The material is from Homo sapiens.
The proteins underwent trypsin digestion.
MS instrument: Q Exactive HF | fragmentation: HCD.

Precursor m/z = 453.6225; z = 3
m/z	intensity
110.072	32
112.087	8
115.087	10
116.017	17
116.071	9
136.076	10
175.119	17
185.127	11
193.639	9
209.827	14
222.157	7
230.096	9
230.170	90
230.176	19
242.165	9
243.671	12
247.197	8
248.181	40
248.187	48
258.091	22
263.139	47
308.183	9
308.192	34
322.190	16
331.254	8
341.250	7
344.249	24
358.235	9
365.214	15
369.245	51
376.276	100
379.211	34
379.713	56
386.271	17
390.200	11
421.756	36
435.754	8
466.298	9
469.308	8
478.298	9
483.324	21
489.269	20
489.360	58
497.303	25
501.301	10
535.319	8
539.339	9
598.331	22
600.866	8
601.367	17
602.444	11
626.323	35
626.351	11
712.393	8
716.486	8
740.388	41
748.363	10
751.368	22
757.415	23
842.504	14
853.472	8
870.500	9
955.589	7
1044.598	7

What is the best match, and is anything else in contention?
#1 (+229.16)-RQENLLK(+229.16) - almost certain

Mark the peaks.
376.276: y1, 230.170: cleaved tag, 489.360: y2, 740.388: b4-NH3, 379.211: b4²⁺, 497.303: b2-NH3, 757.415: b4, 386.271: b1, 322.190: b3²⁺, 842.504: a5, 602.444: y3, 626.351: b3-NH3, 193.639: b1²⁺, 870.500: b5, 435.754: b5²⁺, 853.472: b5-NH3, 112.087: Imm-R-NH3, 716.486: y4